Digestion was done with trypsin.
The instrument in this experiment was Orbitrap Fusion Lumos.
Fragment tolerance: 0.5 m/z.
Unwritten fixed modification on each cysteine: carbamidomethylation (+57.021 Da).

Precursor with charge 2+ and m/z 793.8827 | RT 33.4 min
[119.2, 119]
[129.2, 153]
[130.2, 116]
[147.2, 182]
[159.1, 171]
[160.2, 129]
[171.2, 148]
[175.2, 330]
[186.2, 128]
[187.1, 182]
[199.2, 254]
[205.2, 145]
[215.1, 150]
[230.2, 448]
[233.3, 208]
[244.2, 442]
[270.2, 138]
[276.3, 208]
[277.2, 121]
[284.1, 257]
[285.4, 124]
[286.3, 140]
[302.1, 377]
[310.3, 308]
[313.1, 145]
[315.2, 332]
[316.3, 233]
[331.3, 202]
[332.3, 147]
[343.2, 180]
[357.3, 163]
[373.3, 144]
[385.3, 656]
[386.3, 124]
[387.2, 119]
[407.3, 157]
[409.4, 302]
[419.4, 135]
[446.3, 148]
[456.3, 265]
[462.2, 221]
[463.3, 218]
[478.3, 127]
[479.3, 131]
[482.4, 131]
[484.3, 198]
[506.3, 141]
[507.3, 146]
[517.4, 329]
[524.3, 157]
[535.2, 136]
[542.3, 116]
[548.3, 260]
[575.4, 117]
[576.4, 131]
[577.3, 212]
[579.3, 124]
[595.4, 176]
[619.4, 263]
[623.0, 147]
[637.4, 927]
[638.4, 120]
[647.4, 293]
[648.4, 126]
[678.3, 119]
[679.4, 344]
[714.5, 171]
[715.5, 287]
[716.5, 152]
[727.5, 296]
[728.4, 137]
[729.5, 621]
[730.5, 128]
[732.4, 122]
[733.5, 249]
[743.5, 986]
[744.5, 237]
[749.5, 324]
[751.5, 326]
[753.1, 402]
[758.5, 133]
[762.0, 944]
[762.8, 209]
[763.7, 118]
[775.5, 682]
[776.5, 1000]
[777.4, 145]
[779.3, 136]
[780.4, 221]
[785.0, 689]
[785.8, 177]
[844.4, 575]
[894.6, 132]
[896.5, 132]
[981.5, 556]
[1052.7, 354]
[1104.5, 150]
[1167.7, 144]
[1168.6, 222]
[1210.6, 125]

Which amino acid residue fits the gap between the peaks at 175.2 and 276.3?
Measured gap 101.1 versus residue mass 101.0: a match to threonine (T).

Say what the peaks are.
y1 (175.2) | b2 (230.2) | y2 (276.3) | a5 (507.3) | y4 (517.4) | b5 (535.2) | y12++ (679.4) | y6 (743.5) | y6 iso1 (744.5) | parent-H2O++ (785.0) | y7 or b8 (844.4) | y8 (981.5) | y9 (1052.7) | y11 (1210.6)

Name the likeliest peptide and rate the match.
TQM(ox)SAAHTPEQITR (confidence 99%)

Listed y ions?
y1, y2, y4, y6, y8, y9, y11 and y12.

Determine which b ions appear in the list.
b2 and b5.